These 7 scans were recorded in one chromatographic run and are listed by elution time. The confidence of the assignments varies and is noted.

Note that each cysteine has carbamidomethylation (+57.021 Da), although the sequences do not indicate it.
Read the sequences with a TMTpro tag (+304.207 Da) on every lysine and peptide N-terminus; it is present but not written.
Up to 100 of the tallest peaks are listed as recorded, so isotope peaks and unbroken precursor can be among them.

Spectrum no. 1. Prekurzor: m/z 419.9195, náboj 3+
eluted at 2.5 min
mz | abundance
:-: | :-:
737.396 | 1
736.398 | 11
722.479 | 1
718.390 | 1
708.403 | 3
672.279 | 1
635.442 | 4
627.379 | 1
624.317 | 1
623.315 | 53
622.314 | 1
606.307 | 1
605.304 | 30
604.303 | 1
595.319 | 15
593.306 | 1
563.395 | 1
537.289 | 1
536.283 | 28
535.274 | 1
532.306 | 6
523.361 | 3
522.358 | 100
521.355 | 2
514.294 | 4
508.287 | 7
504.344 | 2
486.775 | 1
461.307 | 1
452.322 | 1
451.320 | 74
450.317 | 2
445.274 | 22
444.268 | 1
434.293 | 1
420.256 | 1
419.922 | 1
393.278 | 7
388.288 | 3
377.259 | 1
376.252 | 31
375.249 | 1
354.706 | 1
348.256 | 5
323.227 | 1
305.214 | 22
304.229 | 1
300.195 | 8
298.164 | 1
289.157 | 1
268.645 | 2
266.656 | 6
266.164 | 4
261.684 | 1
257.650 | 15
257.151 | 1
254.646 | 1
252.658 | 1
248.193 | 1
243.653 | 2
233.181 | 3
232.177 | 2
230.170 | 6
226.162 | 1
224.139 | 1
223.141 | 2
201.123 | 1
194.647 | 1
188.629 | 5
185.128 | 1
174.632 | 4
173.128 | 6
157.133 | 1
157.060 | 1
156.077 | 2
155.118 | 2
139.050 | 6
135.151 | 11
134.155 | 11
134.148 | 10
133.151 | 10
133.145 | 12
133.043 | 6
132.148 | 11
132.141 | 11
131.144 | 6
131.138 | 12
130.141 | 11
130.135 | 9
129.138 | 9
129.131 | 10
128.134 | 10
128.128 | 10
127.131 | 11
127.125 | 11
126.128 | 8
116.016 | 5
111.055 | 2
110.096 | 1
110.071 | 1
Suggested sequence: unknown

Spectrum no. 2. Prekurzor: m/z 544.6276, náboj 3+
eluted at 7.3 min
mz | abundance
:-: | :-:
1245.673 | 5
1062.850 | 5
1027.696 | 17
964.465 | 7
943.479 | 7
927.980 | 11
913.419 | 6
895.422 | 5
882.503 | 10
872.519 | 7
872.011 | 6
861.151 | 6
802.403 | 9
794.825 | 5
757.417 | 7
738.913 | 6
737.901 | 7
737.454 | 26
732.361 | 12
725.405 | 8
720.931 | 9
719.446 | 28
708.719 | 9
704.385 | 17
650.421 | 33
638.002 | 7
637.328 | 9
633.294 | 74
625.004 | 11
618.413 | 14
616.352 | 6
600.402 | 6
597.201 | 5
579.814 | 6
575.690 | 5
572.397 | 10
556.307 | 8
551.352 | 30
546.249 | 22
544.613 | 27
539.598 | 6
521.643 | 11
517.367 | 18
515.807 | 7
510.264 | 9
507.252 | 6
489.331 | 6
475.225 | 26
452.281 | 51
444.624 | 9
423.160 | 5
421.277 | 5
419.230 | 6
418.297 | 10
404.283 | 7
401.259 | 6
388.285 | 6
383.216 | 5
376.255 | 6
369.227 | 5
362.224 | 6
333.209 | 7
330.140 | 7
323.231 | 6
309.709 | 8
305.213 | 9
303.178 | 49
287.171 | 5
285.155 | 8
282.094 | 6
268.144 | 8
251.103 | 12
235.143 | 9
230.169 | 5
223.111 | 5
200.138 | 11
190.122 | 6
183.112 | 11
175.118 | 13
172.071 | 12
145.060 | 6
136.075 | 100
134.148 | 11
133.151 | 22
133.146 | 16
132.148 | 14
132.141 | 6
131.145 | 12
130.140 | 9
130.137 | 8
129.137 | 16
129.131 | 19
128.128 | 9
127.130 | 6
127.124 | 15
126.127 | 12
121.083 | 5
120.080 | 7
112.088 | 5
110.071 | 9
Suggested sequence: FVVSYVSAGN(+0.98)QR 0.98
Chemical formula: C67[13C]7H115N17[15N]2O22 | Monoisotopic mass: 1630.8640 Da | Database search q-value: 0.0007 | Species: Homo sapiens | Residues whose order the peaks leave open: S7-A8, G9-N10
Assigned peaks: [(112.088, "imm(R-17)"), (120.080, "imm(F)"), (126.127, "reporter"), (127.124, "reporter"), (127.130, "reporter"), (128.128, "reporter"), (129.131, "reporter"), (129.137, "reporter"), (130.137, "reporter"), (130.140, "reporter"), (131.145, "reporter"), (132.141, "reporter"), (132.148, "reporter"), (133.146, "reporter"), (133.151, "reporter"), (134.148, "reporter"), (136.075, "imm(Y)"), (175.118, "y1"), (251.103, "int(SY)"), (303.178, "y2"), (305.213, "whole tag"), (452.281, "b1"), (475.225, "y4"), (551.352, "b2"), (633.294, "y6"), (650.421, "b3"), (719.446, "b4-18"), (732.361, "y7"), (737.454, "b4"), (882.503, "b5-18"), (895.422, "y8"), (964.465, "y9-18")]

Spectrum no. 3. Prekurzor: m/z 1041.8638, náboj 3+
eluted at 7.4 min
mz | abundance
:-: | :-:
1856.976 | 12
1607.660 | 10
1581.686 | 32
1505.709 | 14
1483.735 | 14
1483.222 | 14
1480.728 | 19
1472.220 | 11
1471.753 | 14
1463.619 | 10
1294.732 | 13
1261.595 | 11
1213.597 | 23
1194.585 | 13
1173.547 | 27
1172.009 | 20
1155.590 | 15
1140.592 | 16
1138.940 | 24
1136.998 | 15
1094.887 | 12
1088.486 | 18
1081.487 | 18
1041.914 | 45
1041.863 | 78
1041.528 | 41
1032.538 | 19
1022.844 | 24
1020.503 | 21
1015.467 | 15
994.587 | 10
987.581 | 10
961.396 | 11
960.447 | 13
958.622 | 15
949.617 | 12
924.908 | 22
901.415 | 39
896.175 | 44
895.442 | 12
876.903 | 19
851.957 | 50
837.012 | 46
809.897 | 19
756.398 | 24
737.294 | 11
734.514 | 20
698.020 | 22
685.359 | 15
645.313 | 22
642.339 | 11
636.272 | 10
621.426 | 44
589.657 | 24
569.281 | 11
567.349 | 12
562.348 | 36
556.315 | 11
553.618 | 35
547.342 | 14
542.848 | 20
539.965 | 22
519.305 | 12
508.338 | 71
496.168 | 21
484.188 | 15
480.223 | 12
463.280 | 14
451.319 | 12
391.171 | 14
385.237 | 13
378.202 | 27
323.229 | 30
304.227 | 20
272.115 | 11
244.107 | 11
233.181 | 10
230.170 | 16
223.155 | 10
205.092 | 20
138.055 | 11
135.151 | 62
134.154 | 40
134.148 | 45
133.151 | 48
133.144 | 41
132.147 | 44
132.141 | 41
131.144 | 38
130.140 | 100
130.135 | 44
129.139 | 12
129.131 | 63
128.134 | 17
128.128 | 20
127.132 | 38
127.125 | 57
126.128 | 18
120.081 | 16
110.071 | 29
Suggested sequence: HNEAYTWTNPTCCVHNVIIGK as its M+1 isotope 0.98
Chemical formula: C125[13C]14H214N34[15N]4O39S2 | Monoisotopic mass: 3121.5723 Da | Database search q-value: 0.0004 | Species: Homo sapiens | Residues whose order the peaks leave open: H1-N2, Y5-T6, W7-V14, N16-V17
Assigned peaks: [(110.071, "imm(H)"), (126.128, "reporter"), (127.125, "reporter"), (127.132, "reporter"), (128.128, "reporter"), (128.134, "reporter"), (129.131, "reporter"), (129.139, "reporter"), (130.135, "reporter"), (130.140, "reporter"), (131.144, "reporter"), (132.141, "reporter"), (132.147, "reporter"), (133.144, "reporter"), (133.151, "reporter"), (134.148, "reporter"), (134.154, "reporter"), (135.151, "reporter"), (451.319, "y1"), (508.338, "y2"), (542.848, "y7^2"), (556.315, "b2"), (621.426, "y3"), (645.313, "b8-18^2"), (685.359, "b3"), (734.514, "y4"), (756.398, "b4"), (1020.503, "b6"), (1041.528, "parent^3"), (1041.863, "parent^3 iso1"), (1088.486, "b15^2"), (1136.998, "b16-17^2")]

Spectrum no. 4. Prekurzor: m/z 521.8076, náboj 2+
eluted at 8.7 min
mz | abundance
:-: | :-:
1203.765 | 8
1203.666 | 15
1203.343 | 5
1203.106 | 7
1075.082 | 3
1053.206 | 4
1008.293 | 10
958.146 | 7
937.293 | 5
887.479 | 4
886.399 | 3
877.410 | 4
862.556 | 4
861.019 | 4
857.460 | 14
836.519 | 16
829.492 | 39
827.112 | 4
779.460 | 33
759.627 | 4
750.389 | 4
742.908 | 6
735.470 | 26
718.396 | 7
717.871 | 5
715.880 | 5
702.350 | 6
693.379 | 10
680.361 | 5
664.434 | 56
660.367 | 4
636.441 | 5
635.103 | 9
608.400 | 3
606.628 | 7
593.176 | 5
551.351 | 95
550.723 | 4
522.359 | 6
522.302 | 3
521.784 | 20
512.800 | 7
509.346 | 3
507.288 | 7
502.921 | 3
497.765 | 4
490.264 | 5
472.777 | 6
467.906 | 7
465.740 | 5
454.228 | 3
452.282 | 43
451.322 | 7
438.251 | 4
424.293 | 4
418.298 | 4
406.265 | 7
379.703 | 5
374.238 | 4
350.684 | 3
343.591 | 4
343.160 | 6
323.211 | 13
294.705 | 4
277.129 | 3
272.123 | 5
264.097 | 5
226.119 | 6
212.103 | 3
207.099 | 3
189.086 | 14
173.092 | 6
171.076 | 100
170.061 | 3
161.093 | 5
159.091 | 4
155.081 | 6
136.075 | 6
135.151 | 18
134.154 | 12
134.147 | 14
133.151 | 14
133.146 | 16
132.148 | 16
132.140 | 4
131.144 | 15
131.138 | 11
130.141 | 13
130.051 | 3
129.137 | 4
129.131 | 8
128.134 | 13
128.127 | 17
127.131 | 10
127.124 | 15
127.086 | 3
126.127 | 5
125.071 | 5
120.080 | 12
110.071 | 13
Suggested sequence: FVIATST 0.85; alternatively anything else 0.15
Chemical formula: C42[13C]7H80N8[15N]2O14 | Monoisotopic mass: 1041.6031 Da | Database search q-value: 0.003 | Species: Homo sapiens | Residues whose order the peaks leave open: S6-T7
Assigned peaks: [(120.080, "imm(F)"), (126.127, "reporter"), (127.124, "reporter"), (127.131, "reporter"), (128.127, "reporter"), (128.134, "reporter"), (129.131, "reporter"), (129.137, "reporter"), (130.141, "reporter"), (131.138, "reporter"), (131.144, "reporter"), (132.140, "reporter"), (132.148, "reporter"), (133.146, "reporter"), (133.151, "reporter"), (134.147, "reporter"), (134.154, "reporter"), (135.151, "reporter"), (189.086, "y2-18"), (207.099, "y2"), (452.282, "b1"), (512.800, "parent-18^2"), (551.351, "b2"), (636.441, "a3"), (664.434, "b3"), (735.470, "b4"), (836.519, "b5")]

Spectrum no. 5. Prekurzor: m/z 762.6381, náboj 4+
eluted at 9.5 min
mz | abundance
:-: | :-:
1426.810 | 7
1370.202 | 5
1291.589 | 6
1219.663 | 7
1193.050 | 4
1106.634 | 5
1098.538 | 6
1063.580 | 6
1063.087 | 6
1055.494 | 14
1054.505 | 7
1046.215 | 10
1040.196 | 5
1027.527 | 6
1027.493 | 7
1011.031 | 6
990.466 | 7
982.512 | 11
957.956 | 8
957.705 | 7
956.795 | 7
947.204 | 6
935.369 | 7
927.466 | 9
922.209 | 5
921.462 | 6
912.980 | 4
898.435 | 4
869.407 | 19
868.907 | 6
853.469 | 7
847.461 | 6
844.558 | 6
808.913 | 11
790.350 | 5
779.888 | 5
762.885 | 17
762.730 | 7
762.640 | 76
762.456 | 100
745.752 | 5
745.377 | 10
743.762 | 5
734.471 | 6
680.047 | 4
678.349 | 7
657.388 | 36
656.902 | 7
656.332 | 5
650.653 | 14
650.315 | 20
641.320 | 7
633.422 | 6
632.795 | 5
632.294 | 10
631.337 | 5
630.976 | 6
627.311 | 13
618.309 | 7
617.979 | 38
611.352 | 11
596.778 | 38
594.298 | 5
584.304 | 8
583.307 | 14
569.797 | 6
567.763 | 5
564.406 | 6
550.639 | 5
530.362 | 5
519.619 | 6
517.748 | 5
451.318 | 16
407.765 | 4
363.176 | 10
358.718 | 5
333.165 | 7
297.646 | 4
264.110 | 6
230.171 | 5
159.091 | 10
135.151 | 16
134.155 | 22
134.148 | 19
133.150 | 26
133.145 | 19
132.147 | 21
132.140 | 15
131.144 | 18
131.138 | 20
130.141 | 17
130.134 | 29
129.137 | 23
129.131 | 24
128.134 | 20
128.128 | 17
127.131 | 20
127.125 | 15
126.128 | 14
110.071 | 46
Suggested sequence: CEAFGWHAIIVD(-18.01)GHSVEELCK 0.75; alternatively CEAFGWHAIIVDGHS(-18.01)VEELCK 0.10; alternatively anything else 0.15
The fragments leave the site open.
Species: Homo sapiens
Assigned peaks (first sequence): [(110.071, "imm(H)"), (126.128, "reporter"), (127.125, "reporter"), (127.131, "reporter"), (128.128, "reporter"), (128.134, "reporter"), (129.131, "reporter"), (129.137, "reporter"), (130.134, "reporter"), (130.141, "reporter"), (131.138, "reporter"), (131.144, "reporter"), (132.140, "reporter"), (132.147, "reporter"), (133.145, "reporter"), (133.150, "reporter"), (134.148, "reporter"), (134.155, "reporter"), (135.151, "reporter"), (159.091, "imm(W)"), (451.318, "y1"), (594.298, "b2"), (596.778, "b7^2"), (611.352, "y2"), (627.311, "b14^3"), (632.294, "b8^2"), (632.795, "b8^2 iso1"), (656.332, "b15^3"), (745.377, "b10^2"), (762.640, "parent^4"), (762.885, "parent^4 iso1"), (779.888, "y11^2"), (853.469, "y4"), (869.407, "b5"), (982.512, "y5"), (1027.493, "a6"), (1055.494, "b6")]

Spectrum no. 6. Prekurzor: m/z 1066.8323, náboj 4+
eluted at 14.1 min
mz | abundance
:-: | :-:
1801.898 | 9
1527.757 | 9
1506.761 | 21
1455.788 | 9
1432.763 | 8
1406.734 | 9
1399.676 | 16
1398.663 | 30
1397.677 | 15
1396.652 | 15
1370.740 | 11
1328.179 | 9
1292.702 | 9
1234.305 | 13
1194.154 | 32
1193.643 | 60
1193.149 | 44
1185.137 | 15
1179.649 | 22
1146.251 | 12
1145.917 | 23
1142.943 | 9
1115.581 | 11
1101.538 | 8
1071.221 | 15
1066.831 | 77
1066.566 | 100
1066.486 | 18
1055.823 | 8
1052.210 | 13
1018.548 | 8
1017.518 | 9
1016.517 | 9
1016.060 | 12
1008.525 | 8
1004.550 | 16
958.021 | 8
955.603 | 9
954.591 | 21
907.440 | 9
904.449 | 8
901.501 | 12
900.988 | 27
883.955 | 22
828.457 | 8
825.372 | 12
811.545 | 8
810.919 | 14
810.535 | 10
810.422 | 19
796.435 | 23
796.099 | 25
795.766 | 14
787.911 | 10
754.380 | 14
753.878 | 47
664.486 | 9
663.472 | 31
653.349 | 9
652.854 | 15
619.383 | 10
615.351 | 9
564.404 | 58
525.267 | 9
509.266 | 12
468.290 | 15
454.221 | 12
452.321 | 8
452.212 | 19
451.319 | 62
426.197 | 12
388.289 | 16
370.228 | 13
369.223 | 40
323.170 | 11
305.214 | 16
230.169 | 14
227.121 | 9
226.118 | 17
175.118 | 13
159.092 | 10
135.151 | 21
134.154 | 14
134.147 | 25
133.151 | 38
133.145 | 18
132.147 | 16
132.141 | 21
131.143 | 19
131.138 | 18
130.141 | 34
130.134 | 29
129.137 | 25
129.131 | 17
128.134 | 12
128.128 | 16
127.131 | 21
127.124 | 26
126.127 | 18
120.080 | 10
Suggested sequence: NREEMLLNSDIFWKPQEAVQGDVGSFVLK as its M+2 isotope 0.85; alternatively anything else 0.15
Chemical formula: C174[13C]21H308N42[15N]6O55S | Monoisotopic mass: 4261.3027 Da | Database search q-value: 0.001 | Species: Homo sapiens | Residues whose order the peaks leave open: N1-N8, S9-D10, W13-K14, P15-V23, G24-S25
Assigned peaks: [(120.080, "imm(F)"), (126.127, "reporter"), (127.124, "reporter"), (127.131, "reporter"), (128.128, "reporter"), (128.134, "reporter"), (129.131, "reporter"), (129.137, "reporter"), (130.134, "reporter"), (130.141, "reporter"), (131.138, "reporter"), (131.143, "reporter"), (132.141, "reporter"), (132.147, "reporter"), (133.145, "reporter"), (133.151, "reporter"), (134.147, "reporter"), (134.154, "reporter"), (135.151, "reporter"), (159.092, "imm(W)"), (305.214, "whole tag"), (426.197, "int(PQEA)"), (451.319, "y1"), (452.321, "y1 iso1"), (525.267, "int(PQEAV)"), (564.404, "y2"), (652.854, "b8^2"), (663.472, "y3"), (753.878, "b10^2"), (754.380, "b10^2 iso1"), (795.766, "b14^3"), (796.099, "b14^3 iso1"), (796.435, "b14^3 iso2"), (810.422, "b11^2"), (810.535, "y4"), (810.919, "b11^2 iso1"), (811.545, "y4 iso1"), (883.955, "b12^2"), (954.591, "y6"), (1193.149, "b14^2"), (1193.643, "b14^2 iso1"), (1194.154, "b14^2 iso2"), (1506.761, "b10")]

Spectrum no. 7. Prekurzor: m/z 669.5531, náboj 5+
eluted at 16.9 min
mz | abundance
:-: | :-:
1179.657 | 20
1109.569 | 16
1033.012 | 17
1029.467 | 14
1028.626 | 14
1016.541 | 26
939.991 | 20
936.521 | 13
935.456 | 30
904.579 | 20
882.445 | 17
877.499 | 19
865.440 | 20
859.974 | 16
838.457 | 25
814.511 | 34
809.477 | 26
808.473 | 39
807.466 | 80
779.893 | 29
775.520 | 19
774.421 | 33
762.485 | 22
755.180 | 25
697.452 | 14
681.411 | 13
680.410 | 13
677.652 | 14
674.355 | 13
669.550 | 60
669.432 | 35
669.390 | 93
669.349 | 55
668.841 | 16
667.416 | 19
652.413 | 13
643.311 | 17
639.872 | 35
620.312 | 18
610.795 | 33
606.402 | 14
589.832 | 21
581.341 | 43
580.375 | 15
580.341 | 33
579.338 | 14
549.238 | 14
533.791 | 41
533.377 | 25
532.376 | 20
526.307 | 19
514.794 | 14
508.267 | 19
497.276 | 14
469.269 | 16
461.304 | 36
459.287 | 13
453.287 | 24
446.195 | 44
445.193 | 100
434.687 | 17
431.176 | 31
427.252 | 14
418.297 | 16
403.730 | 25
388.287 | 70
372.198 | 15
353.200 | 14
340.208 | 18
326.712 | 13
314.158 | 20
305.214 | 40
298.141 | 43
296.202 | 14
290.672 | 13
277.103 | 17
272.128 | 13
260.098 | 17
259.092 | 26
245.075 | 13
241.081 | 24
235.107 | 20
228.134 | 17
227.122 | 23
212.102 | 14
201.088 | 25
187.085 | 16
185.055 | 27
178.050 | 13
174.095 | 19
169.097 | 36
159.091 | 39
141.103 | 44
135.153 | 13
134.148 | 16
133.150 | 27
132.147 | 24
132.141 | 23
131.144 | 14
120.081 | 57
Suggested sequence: QFVQWDELLCQLEAATQVKPAEE as its M+3 isotope 0.75; alternatively anything else 0.25
Assigned peaks: [(120.081, "imm(F)"), (131.144, "reporter"), (132.141, "reporter"), (132.147, "reporter"), (133.150, "reporter"), (134.148, "reporter"), (135.153, "reporter"), (159.091, "imm(W)"), (259.092, "y2-18"), (277.103, "y2"), (305.214, "whole tag"), (445.193, "y4"), (446.195, "y4 iso1"), (580.341, "b2"), (581.341, "b2 iso1"), (807.466, "b4"), (808.473, "b4 iso1"), (809.477, "b4 iso2"), (877.499, "y5")]

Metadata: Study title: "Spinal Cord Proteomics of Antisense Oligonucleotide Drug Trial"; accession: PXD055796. The sample derives from Homo sapiens. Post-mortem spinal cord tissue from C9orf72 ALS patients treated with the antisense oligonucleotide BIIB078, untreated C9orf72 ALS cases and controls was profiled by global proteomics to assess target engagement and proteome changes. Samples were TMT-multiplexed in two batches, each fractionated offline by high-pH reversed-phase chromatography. Recorded for this sample: run type: fraction series; material: spinal cord tissue; extract: high-pH reversed-phase peptide fraction; fraction: 06. Protease: trypsin. Recorded with HCD fragmentation (instrument: Orbitrap Astral).